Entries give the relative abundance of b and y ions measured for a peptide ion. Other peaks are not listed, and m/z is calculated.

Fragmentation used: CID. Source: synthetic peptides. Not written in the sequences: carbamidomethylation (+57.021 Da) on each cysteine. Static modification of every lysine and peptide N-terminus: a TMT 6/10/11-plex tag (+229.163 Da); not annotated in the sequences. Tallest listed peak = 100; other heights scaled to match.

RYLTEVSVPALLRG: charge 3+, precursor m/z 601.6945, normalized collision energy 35
275.171 | 1 [b2++]
313.703 | 11 [y6++]
345.224 | 3 [y3+]
363.237 | 1 [y7++]
382.237 | 3 [b4++]
386.271 | 2 [b1+]
446.758 | 28 [b5++]
456.287 | 2 [y9++]
458.309 | 9 [y4+]
496.292 | 20 [b6++]
520.809 | 2 [y10++]
529.346 | 17 [y5+]
539.808 | 64 [b7++]
549.335 | 5 [b2+]
571.332 | 15 [y11++]
589.343 | 27 [b8++]
626.398 | 100 [y6+]
627.874 | 33 [y12++]
637.869 | 2 [b9++]
662.419 | 1 [b3+]
673.388 | 18 [b10++]
725.467 | 10 [y7+]
729.930 | 18 [b11++]
763.466 | 2 [b4+]
786.472 | 6 [b12++]
812.499 | 20 [y8+]
892.509 | 5 [b5+]
911.567 | 9 [y9+]
991.577 | 3 [b6+]
1040.610 | 1 [y10+]
1078.609 | 6 [b7+]
1177.678 | 6 [b8+]

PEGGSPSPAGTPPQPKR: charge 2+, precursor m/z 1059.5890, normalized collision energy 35
456.266 | 24 [b2+]
513.287 | 7 [b3+]
570.308 | 13 [b4+]
629.430 | 43 [y3+]
639.380 | 10 [y10++]
657.341 | 35 [b5+]
731.422 | 6 [y12++]
754.393 | 2 [b6+]
757.488 | 2 [y4+]
774.938 | 2 [y13++]
803.449 | 2 [y14++]
831.960 | 26 [y15++]
841.425 | 21 [b7+]
854.541 | 10 [y5+]
938.478 | 1 [b8+]
951.594 | 100 [y6+]
972.533 | 16 [b16++]
1009.515 | 32 [b9+]
1052.641 | 1 [y7+]
1066.537 | 7 [b10+]
1109.663 | 14 [y8+]
1167.584 | 55 [b11+]
1180.700 | 2 [y9+]
1264.637 | 3 [b12+]
1277.753 | 33 [y10+]
1364.785 | 7 [y11+]
1461.838 | 57 [y12+]
1489.748 | 22 [b14+]
1548.870 | 8 [y13+]
1605.891 | 8 [y14+]
1662.912 | 23 [y15+]
1791.955 | 2 [y16+]
1944.059 | 8 [b16+]

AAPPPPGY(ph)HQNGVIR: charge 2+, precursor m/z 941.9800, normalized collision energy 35
288.203 | 2 [y2+]
301.207 | 18 [b1+]
372.244 | 63 [b2+]
387.271 | 2 [y3+]
412.230 | 1 [y7++]
444.293 | 3 [y4+]
469.297 | 11 [b3+]
533.745 | 2 [y8++]
558.336 | 6 [y5+]
562.256 | 14 [y9++]
566.350 | 6 [b4+]
599.286 | 2 [b9++]
610.782 | 7 [y10++]
659.309 | 37 [y11++]
663.403 | 7 [b5+]
686.394 | 9 [y6+]
707.835 | 36 [y12++]
720.337 | 3 [b11++]
748.848 | 8 [b12++]
756.361 | 71 [y13++]
760.456 | 9 [b6+]
791.880 | 25 [y14++]
798.382 | 7 [b13++]
817.477 | 9 [b7+]
823.453 | 12 [y7+]
854.924 | 16 [b14++]
1060.507 | 6 [b8+]
1066.483 | 2 [y8+]
1123.504 | 7 [y9+]
1197.566 | 4 [b9+]
1220.557 | 12 [y10+]
1317.610 | 34 [y11+]
1325.624 | 3 [b10+]
1414.663 | 35 [y12+]
1439.667 | 4 [b11+]
1496.688 | 1 [b12+]
1511.715 | 100 [y13+]
1582.753 | 8 [y14+]
1708.841 | 9 [b14+]

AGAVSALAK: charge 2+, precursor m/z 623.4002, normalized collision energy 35
301.207 | 20 [b1+]
358.229 | 26 [b2+]
359.737 | 7 [y5++]
376.276 | 60 [y1+]
429.266 | 66 [b3+]
447.313 | 59 [y2+]
473.300 | 4 [y8++]
528.334 | 73 [b4+]
560.397 | 43 [y3+]
631.434 | 24 [y4+]
686.403 | 37 [b6+]
718.466 | 100 [y5+]
799.488 | 55 [b7+]
817.534 | 49 [y6+]
870.525 | 42 [b8+]
888.572 | 34 [y7+]
945.593 | 49 [y8+]

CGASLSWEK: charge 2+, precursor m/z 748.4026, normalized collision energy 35
376.276 | 81 [y1+]
390.201 | 40 [b1+]
446.260 | 2 [y5++]
447.222 | 29 [b2+]
489.777 | 25 [y6++]
505.318 | 50 [y2+]
518.259 | 47 [b3+]
605.291 | 67 [b4+]
691.398 | 61 [y3+]
718.376 | 58 [b5+]
778.430 | 100 [y4+]
805.408 | 51 [b6+]
891.514 | 39 [y5+]
978.546 | 62 [y6+]
991.487 | 16 [b7+]
1049.583 | 17 [y7+]
1106.604 | 67 [y8+]
1120.529 | 73 [b8+]